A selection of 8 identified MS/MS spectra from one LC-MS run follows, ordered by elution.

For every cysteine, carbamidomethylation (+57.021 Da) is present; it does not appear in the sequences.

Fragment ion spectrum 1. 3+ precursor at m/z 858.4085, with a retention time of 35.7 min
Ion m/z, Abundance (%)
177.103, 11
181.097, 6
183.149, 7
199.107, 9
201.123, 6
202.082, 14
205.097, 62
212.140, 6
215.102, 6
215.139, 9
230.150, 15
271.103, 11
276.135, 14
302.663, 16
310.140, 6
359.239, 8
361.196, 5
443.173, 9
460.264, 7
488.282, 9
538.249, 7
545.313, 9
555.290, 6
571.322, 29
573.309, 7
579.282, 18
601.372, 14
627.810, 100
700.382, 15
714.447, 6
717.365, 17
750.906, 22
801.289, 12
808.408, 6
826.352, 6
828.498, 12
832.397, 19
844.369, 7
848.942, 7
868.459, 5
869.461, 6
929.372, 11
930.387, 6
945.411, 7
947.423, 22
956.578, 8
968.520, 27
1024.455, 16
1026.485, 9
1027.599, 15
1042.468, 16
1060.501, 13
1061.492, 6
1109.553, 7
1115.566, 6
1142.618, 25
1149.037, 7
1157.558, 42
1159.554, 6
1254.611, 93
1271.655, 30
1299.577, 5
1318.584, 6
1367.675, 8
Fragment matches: 361.196 is y2 +WR, 460.264 is y3 +V, 717.365 is y5 +QE, 832.397 is y6 +D, 947.423 is y7 +D, 1060.501 is y8 +L, 1157.558 is y9 +P, 579.282 is y9^2, 1254.611 is y10 +P, 627.810 is y10^2, 1367.675 is y11 +L, 205.097 is b2 +FG, 276.135 is b3 +A, 930.387 is y7-NH3, 1299.577 is b12-H2O, 177.103 is a2, 181.097 is PT-H2O internal, 199.107 is PT internal, 538.249 is PPLDD internal
Proposed peptides:
#1 FGAPTEDENDKLPPLDDQEVWR at M+2 (prob. 90%)
#2 FGAPTEDEN(+0.98)DKLPPLDDQEVWR at M+1 (prob. 5%)
Calculated monoisotopic mass: 2570.1925 Da

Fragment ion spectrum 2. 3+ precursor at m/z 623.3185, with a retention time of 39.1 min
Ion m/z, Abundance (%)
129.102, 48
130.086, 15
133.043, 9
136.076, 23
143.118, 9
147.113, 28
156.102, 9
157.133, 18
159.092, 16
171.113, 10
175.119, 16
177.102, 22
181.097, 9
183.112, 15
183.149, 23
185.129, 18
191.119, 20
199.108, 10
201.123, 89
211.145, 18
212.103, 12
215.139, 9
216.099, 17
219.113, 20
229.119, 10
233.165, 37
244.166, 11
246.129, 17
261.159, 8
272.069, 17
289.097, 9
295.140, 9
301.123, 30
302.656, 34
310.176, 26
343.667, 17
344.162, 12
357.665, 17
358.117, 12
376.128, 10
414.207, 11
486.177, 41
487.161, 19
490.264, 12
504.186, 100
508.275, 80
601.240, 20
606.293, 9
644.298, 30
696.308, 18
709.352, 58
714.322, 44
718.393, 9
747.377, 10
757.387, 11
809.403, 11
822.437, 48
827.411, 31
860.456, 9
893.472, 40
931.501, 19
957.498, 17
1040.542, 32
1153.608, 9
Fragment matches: 147.113 is y1 +K, 310.176 is y2 +Y, 508.275 is y4 +PT, 709.352 is y6 +SN, 822.437 is y7 +L, 893.472 is y8 +A, 1040.542 is y9 +F, 289.097 is b2 +QC, 376.128 is b3 +S, 504.186 is b4 +Q, 601.240 is b5 +P, 714.322 is b6 +L, 827.411 is b7 +I, 129.102 is y1-H2O, 130.086 is y1-NH3, 490.264 is y4-H2O, 246.129 is y4-NH3^2, 302.656 is y5-H2O^2, 272.069 is b2-NH3, 358.117 is b3-H2O, 486.177 is b4-H2O, 487.161 is b4-NH3, 696.308 is b6-H2O, 809.403 is b7-H2O, 157.133 is AL-CO internal, 171.113 is PT-CO internal, 181.097 is PT-H2O internal, 183.112 is LS-H2O internal, 183.149 is PL-CO internal, 185.129 is AL internal, 191.119 is FA-CO internal, 199.108 is PT internal, 201.123 is LS internal, 211.145 is PL internal, 212.103 is NP internal, 216.099 is SQ internal, 219.113 is FA internal, 233.165 is IF-CO internal, 261.159 is IF internal, 133.043 is immonium C(cam), 136.076 is immonium Y
Proposed peptides:
#1 QCSQPLIFALSNPTYK at M+1 (prob. 99%)
Calculated monoisotopic mass: 1865.9346 Da

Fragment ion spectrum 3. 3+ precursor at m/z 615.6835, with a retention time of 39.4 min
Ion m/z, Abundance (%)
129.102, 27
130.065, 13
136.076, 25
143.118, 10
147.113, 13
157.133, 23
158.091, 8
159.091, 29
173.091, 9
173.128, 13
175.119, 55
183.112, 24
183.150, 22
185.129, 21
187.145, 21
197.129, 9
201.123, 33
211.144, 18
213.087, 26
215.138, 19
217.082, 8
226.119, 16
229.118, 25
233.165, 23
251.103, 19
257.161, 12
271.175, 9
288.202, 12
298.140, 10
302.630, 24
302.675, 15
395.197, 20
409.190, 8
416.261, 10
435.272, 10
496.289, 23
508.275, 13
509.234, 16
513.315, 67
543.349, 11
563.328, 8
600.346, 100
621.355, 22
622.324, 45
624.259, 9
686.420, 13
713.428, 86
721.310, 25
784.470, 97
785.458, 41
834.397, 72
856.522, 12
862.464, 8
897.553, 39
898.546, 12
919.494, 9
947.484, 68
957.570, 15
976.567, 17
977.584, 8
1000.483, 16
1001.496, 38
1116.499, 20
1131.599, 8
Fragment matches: 175.119 is y1 +R, 288.202 is y2 +L, 416.261 is y3 +Q, 513.315 is y4 +P, 257.161 is y4^2, 600.346 is y5 +S, 713.428 is y6 +L, 784.470 is y7 +A, 897.553 is y8 +L, 563.328 is y10^2 +DI, 211.144 is b2 +LP, 508.275 is b5 +PAE, 622.324 is b6 +N, 834.397 is b8 +PD, 947.484 is b9 +I, 1131.599 is b11 +LA, 158.091 is y1-NH3, 271.175 is y2-NH3, 496.289 is y4-NH3, 183.150 is a2, 157.133 is LA-CO internal, 173.128 is LS-CO internal, 183.112 is LS-H2O internal, 185.129 is LA internal, 201.123 is LS internal, 213.087 is PD internal, 226.119 is PQ internal, 229.118 is DI internal, 298.140 is PAE internal, 509.234 is PPAEN internal, 624.259 is PAENPD internal
Proposed peptides:
#1 LPPAENPDILALSPQLR at M+1 (prob. 99%)
Calculated monoisotopic mass: 1843.0203 Da

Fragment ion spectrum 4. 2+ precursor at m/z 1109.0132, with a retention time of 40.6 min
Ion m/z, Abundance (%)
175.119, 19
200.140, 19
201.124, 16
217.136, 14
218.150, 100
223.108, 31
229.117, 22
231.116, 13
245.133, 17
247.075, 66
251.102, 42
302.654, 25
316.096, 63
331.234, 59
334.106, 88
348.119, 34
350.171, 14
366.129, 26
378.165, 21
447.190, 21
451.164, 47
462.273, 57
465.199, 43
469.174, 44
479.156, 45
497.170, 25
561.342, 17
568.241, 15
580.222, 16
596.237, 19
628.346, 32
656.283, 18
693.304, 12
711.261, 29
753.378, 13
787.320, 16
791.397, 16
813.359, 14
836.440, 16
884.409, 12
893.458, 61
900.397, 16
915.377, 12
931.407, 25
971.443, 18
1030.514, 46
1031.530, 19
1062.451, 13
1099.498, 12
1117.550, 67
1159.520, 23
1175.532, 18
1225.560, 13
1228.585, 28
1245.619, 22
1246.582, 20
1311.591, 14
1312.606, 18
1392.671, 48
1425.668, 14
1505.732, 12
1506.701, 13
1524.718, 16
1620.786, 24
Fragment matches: 218.150 is y2 +AK, 331.234 is y3 +L, 462.273 is y4 +M, 561.342 is y5 +V, 836.440 is y8 +GSM, 893.458 is y9 +G, 1030.514 is y10 +H, 1117.550 is y11 +S, 1245.619 is y12 +Q, 1392.671 is y13 +F, 753.378 is y14^2 +L, 1620.786 is y15 +D, 247.075 is b2 +MD, 334.106 is b3 +S, 497.170 is b4 +Y, 596.237 is b5 +V, 711.261 is b6 +D, 200.140 is y2-H2O, 201.124 is y2-NH3, 1228.585 is y12-NH3, 316.096 is b3-H2O, 479.156 is b4-H2O, 469.174 is a4, 568.241 is a5, 217.136 is ML-CO internal, 223.108 is SY-CO internal, 229.117 is DL internal, 231.116 is MV internal, 245.133 is ML internal, 251.102 is SY internal, 348.119 is DSY-H2O internal, 350.171 is SYV internal, 366.129 is DSY internal, 378.165 is YVD internal, 465.199 is DSYV internal
Proposed peptides:
#1 MDSYVDLFQSHGGSMVMLAK at M+1 (prob. 99%)
Calculated monoisotopic mass: 2215.0112 Da

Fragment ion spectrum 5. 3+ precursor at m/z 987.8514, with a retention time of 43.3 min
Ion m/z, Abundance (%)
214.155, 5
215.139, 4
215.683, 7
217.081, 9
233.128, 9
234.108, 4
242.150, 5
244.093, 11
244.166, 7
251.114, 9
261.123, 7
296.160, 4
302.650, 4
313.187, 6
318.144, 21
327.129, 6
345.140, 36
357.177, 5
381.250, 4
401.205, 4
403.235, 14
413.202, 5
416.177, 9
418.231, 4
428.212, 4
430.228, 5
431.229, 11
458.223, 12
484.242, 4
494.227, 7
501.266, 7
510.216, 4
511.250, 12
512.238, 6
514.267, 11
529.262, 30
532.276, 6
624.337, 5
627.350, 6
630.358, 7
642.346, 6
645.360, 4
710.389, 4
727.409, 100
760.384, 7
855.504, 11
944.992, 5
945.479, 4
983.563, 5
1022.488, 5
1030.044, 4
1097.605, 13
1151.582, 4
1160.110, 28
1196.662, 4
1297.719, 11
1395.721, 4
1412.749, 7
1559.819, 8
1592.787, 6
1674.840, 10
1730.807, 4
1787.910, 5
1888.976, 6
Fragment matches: 630.358 is y6, 727.409 is y7 +P, 855.504 is y8 +K, 983.563 is y9 +Q, 1097.605 is y10 +N, 1297.719 is y12 +TV, 1412.749 is y13 +D, 1559.819 is y14 +F, 1674.840 is y15 +D, 1888.976 is y17 +TI, 944.992 is y17^2, 1030.044 is y19^2 +GI, 1160.110 is y21^2 +PY, 217.081 is b2 +TD, 345.140 is b3 +Q, 458.223 is b4 +I, 529.262 is b5 +A, 642.346 is b6 +I, 710.389 is y7-NH3, 1395.721 is y13-NH3, 1151.582 is y21-NH3^2, 327.129 is b3-H2O, 511.250 is b5-H2O, 512.238 is b5-NH3, 624.337 is b6-H2O, 430.228 is a4, 501.266 is a5, 214.155 is QI-CO internal, 215.139 is IT internal, 233.128 is PY-CO internal, 242.150 is QI internal, 244.093 is DQ internal, 261.123 is PY internal, 313.187 is QIA internal, 318.144 is PYG internal, 357.177 is DQI internal, 428.212 is DQIA internal, 431.229 is IPYG internal, 532.276 is PYGIT internal, 645.360 is PYGITI internal
Proposed peptides:
#1 TDQIAIPYGITIDFDTVNQKPPSASLR at M+1 (prob. 99%)
Calculated monoisotopic mass: 2959.5291 Da

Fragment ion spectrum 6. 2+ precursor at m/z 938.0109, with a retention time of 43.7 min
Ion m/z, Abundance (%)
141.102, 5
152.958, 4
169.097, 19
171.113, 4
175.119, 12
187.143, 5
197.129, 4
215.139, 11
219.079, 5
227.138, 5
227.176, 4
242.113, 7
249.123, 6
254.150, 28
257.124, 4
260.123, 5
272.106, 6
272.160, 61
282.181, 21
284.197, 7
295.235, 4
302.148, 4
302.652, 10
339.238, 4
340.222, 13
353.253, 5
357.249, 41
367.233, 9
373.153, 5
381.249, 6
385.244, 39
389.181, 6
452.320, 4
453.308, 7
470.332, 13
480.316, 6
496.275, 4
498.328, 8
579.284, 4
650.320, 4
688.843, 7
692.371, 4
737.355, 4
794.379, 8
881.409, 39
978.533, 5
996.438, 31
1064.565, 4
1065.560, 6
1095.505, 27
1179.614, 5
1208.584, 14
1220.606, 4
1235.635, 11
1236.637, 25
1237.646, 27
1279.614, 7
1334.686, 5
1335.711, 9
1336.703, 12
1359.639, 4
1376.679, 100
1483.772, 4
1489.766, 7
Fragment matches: 175.119 is y1 +R, 579.284 is y4 +FQE, 650.320 is y5 +A, 737.355 is y6 +S, 794.379 is y7 +G, 881.409 is y8 +S, 996.438 is y9 +D, 1095.505 is y10 +V, 1208.584 is y11 +L, 1279.614 is y12 +A, 1376.679 is y13 +P, 688.843 is y13^2, 1489.766 is y14 +L, 215.139 is b2 +LT, 272.160 is b3 +G, 385.244 is b4 +L, 498.328 is b5 +L, 1359.639 is y13-NH3, 197.129 is b2-H2O, 254.150 is b3-H2O, 367.233 is b4-H2O, 480.316 is b5-H2O, 187.143 is a2, 357.249 is a4, 470.332 is a5, 141.102 is PA-CO internal, 169.097 is PA internal, 171.113 is GL internal, 227.176 is LL internal, 282.181 is LPA internal, 284.197 is GLL internal, 381.249 is GLLP internal, 496.275 is PALVD internal
Proposed peptides:
#1 LTGLLPALVDSGSAFQER at M+1 (prob. 99%)
Calculated monoisotopic mass: 1872.9945 Da

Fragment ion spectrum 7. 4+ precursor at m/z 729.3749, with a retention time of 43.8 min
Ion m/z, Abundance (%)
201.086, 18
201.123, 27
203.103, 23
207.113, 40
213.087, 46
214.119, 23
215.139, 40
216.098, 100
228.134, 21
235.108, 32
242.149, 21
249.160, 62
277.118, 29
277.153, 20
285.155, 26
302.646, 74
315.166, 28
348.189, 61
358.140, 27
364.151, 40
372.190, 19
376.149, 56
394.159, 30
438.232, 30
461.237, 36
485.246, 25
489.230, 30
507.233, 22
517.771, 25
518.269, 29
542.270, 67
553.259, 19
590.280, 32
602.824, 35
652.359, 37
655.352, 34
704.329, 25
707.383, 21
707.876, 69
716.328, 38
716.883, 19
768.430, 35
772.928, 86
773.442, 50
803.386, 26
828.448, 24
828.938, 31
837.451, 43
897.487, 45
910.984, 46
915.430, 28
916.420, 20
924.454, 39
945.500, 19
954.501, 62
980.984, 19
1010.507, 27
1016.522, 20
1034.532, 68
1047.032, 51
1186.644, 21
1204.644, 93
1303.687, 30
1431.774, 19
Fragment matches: 348.189 is y4, 485.246 is y5 +H, 542.270 is y6 +G, 655.352 is y7 +L, 768.430 is y8 +L, 897.487 is y9 +E, 1034.532 is y10 +H, 517.771 is y10^2, 1204.644 is y12 +GL, 602.824 is y12^2, 652.359 is y13^2 +V, 1431.774 is y14 +Q, 772.928 is y15^2 +I, 837.451 is y16^2 +E, 910.984 is y17^2 +F, 954.501 is y18^2 +S, 1047.032 is y20^2 +GQ, 394.159 is b3 +ETY, 1016.522 is y10-H2O, 1186.644 is y12-H2O, 707.383 is y14-H2O^2, 707.876 is y14-NH3^2, 828.448 is y16-H2O^2, 828.938 is y16-NH3^2, 945.500 is y18-H2O^2, 213.087 is b2-H2O, 376.149 is b3-H2O, 489.230 is b4-H2O, 590.280 is b5-H2O, 704.329 is b6-H2O, 803.386 is b7-H2O, 203.103 is a2, 207.113 is SF-CO internal, 214.119 is NV internal, 215.139 is IT internal, 216.098 is TN internal, 228.134 is QV internal, 235.108 is SF internal, 242.149 is IQ internal, 249.160 is YI-CO internal, 277.118 is FE internal, 277.153 is YI internal, 285.155 is VGQ internal, 315.166 is TNV internal, 364.151 is SFE internal, 372.190 is TNVG internal, 518.269 is y10^2 iso1
Proposed peptides:
#1 ETYITNVGQSFEIQVGLHELLGHGSGK at M+1 (prob. 99%)
Calculated monoisotopic mass: 2912.4668 Da

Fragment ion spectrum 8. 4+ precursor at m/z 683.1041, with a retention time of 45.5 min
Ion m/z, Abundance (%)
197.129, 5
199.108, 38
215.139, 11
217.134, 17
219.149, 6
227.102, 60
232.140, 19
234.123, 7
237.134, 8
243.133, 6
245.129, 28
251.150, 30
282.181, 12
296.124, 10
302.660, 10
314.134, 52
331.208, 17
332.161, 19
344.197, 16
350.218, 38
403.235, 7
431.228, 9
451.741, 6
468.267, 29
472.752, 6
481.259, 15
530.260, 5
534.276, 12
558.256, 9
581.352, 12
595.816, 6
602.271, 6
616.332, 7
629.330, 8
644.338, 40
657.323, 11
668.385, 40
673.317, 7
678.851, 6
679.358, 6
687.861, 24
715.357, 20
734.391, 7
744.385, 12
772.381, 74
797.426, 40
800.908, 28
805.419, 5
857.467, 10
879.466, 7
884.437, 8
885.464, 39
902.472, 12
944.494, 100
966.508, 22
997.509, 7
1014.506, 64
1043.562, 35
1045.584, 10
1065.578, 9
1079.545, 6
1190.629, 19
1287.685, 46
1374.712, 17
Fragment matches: 232.140 is y2 +GR, 331.208 is y3 +V, 468.267 is y4 +H, 581.352 is y5 +L, 668.385 is y6 +S, 797.426 is y7 +E, 944.494 is y8 +F, 472.752 is y8^2, 1043.562 is y9 +V, 1190.629 is y10 +F, 595.816 is y10^2, 1287.685 is y11 +P, 1374.712 is y12 +S, 687.861 is y12^2, 800.908 is y14^2 +PE, 534.276 is y14^3, 251.150 is b2 +IH, 350.218 is b3 +V, 481.259 is b4 +M, 715.357 is b6 +YA, 772.381 is b7 +G, 885.464 is b8 +I, 1014.506 is b9 +E, 678.851 is y12-H2O^2, 744.385 is a7, 857.467 is a8, 199.108 is PE-CO internal, 215.139 is IE-CO internal, 217.134 is PF-CO internal, 227.102 is PE internal, 237.134 is HV internal, 243.133 is IE internal, 245.129 is PF internal, 296.124 is PES-H2O internal, 314.134 is PES internal, 332.161 is SPF internal, 344.197 is PFV internal, 431.228 is SPFV internal, 558.256 is PESPF internal, 657.323 is PESPFV internal, 679.358 is y12-H2O^2 iso1
Proposed peptides:
#1 IHVMYAGIEIPESPFVFESLHVGR at M+2 (prob. 99%)
Calculated monoisotopic mass: 2726.3890 Da

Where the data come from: The sample derives from Echinococcus multilocularis. The sample: material: metacestode vesicle tissue; method: nanoLC C18, Q Exactive, data-dependent label-free. Digestion enzyme: trypsin. Fragmentation | HCD.